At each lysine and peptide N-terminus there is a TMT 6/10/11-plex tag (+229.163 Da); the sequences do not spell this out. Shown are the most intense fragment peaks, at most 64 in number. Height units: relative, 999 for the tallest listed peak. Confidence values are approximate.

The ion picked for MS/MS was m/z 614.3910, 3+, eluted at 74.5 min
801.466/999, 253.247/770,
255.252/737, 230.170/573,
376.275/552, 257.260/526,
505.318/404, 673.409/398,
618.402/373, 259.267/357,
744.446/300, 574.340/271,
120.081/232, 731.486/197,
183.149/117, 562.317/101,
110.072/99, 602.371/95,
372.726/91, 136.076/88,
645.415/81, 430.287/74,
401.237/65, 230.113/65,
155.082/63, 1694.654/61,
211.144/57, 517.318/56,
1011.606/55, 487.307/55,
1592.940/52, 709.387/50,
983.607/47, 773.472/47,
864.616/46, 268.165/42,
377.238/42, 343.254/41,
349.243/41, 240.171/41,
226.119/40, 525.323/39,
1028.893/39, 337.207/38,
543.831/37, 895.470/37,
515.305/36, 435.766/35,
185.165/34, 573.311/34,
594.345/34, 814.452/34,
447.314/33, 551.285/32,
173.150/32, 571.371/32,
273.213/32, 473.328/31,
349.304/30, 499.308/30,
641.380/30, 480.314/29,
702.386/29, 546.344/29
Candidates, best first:
- TVSGVAGPLVILEK	firm, 99%
Chemical formula: C79[13C]8H151N17[15N]2O23
Backbone bonds with an ion: 11 of 13
Stretches of unproven order: T1-V2, P8-L9
Peak assignments: 155.082: int GP; 183.149: int PL-CO; 211.144: int PL; 226.119: int AGP; 230.170: cleaved tag; 268.165: int GPL; 376.275: y1; 430.287: b2; 487.307: y2-H2O; 499.308: b3-H2O; 505.318: y2; 517.318: b3; 546.344: a4; 574.340: b4; 618.402: y3; 645.415: a5; 673.409: b5; 731.486: y4; 744.446: b6; 773.472: a7; 801.466: b7; 983.607: a9; 1011.606: b9

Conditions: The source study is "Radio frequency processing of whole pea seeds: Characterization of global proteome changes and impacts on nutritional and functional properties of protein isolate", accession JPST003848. Derived from Lathyrus oleraceus subsp. oleraceus. Conditions of this sample: material: seed protein isolate. Protein cleavage by trypsin. Spectra from Q Exactive.